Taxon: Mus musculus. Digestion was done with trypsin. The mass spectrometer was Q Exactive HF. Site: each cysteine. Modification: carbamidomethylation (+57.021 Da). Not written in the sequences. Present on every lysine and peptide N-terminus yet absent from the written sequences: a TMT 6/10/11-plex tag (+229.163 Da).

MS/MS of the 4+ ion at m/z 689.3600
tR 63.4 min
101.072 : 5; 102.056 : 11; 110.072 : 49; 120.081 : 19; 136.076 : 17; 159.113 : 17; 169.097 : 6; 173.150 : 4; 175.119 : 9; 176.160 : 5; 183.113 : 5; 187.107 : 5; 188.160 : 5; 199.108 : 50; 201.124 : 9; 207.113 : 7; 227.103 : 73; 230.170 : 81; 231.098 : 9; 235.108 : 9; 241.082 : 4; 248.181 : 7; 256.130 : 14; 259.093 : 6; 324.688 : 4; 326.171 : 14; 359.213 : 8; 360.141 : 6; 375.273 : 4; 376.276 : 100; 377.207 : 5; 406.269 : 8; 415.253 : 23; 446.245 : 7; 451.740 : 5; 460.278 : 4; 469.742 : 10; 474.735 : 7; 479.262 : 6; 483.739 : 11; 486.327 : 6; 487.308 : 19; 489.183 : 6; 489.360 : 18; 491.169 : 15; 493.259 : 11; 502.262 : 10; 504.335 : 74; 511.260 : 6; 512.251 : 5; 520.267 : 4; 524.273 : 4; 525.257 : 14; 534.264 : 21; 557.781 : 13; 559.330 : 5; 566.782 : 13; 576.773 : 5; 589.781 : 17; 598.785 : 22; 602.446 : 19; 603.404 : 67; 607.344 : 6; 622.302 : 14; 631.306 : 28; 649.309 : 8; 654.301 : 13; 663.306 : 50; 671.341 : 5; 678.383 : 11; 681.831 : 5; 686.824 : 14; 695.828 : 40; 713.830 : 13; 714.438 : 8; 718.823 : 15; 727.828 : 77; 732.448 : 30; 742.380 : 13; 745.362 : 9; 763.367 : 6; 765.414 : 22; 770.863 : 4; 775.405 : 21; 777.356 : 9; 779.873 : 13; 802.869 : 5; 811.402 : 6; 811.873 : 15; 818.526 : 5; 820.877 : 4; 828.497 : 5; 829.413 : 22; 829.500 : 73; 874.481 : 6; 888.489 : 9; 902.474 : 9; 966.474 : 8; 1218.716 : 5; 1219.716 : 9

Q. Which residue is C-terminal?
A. K, lysine.

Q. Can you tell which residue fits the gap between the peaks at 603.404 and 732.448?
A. A gap of 129.044 fits glutamate (E), residue mass 129.043.

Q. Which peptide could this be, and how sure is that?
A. M[+15.9949]FFASHTEEEVSVSVPEVQK (prob. 99%)

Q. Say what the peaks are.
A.
| m/z | ion |
|---|---|
| 101.072 | Imm-Q |
| 102.056 | Imm-E |
| 110.072 | Imm-H |
| 120.081 | Imm-F |
| 159.113 | internal VS-CO |
| 169.097 | internal VS-H2O |
| 187.107 | internal VS |
| 199.108 | internal PE-CO |
| 227.103 | internal PE |
| 230.170 | tag ion |
| 231.098 | internal TE |
| 241.082 | internal EE-H2O |
| 259.093 | internal EE |
| 326.171 | internal VPE |
| 360.141 | internal TEE |
| 376.276 | y1 |
| 377.207 | b1 |
| 415.253 | y5^2 |
| 460.278 | b2-CH4SO |
| 474.735 | b6-H2O^2 |
| 483.739 | b6^2 |
| 486.327 | y2-H2O |
| 487.308 | y2-NH3 |
| 489.183 | internal TEEE |
| 504.335 | y2 |
| 524.273 | b2 |
| 525.257 | b7-H2O^2 |
| 534.264 | b7^2 |
| 589.781 | b8-H2O^2 |
| 598.785 | b8^2 |
| 603.404 | y3 |
| 607.344 | b3-CH4SO |
| 654.301 | b9-H2O^2 |
| 663.306 | b9^2 |
| 671.341 | b3 |
| 678.383 | b4-CH4SO |
| 714.438 | y4-H2O |
| 718.823 | b10-H2O^2 |
| 727.828 | b10^2 |
| 732.448 | y4 |
| 742.380 | b4 |
| 765.414 | b5-CH4SO |
| 777.356 | b11^2 |
| 811.402 | b5-H2O |
| 811.873 | b12-H2O^2 |
| 820.877 | b12^2 |
| 829.413 | b5 |
| 829.500 | y5 |
| 902.474 | b6-CH4SO |
| 966.474 | b6 |

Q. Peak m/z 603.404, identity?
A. What appears at m/z 603.404 is y3, namely the last 3 residues (VQK), charge 1+.

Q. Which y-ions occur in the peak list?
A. y1, y2, y3, y4 and y5.

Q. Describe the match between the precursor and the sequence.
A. The theoretical value, m/z 689.3570, yields a relative error of +4.4 ppm.